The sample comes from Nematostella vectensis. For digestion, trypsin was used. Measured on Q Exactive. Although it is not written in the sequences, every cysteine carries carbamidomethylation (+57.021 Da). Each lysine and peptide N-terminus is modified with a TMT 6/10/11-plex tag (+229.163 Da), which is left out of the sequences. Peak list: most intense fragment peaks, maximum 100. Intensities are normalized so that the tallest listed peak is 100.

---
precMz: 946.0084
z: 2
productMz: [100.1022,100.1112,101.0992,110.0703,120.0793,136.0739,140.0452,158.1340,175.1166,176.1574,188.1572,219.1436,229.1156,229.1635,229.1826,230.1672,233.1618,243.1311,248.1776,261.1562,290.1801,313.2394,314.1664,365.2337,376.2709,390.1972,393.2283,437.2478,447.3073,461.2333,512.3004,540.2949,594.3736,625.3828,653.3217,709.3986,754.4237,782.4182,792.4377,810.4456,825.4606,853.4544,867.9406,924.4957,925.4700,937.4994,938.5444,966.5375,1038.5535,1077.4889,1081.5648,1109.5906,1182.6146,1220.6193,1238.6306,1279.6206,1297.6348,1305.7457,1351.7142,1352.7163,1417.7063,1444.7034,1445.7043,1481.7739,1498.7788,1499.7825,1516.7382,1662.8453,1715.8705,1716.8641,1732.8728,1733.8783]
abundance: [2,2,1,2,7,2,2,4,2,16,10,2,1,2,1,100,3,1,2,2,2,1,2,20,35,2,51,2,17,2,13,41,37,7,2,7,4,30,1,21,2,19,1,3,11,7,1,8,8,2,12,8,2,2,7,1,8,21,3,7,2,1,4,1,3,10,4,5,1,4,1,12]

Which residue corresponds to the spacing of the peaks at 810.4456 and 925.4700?
The peaks are 115.0244 apart, matching aspartate (D) with residue mass 115.0269.

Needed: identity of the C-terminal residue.
K, that is, lysine.

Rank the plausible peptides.
YFIEALDTDFAK
Probability correct: 99%
Could also be: nothing close

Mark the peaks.
120.08 is immonium F, 136.07 is immonium Y, 229.12 is internal LD, 230.17 is intact tag, 233.16 is internal FI-CO, 243.13 is internal IE, 261.16 is internal FI, 314.17 is internal IEA, 365.23 is a1, 376.27 is y1, 390.20 is internal FIE, 393.23 is b1, 447.31 is y2, 461.23 is internal FIEA, 512.30 is a2, 540.29 is b2, 594.37 is y3, 625.38 is a3, 709.40 is y4, 754.42 is a4, 782.42 is b4, 792.44 is y5-H2O, 810.45 is y5, 825.46 is a5, 853.45 is b5, 925.47 is y6, 937.50 is parent-NH3(2+), 938.54 is a6, 966.54 is b6, 1038.55 is y7, 1081.56 is b7, 1109.59 is y8, 1182.61 is b8, 1220.62 is y9-H2O, 1238.63 is y9, 1279.62 is b9-H2O, 1297.63 is b9, 1351.71 is y10, 1444.70 is b10, 1498.78 is y11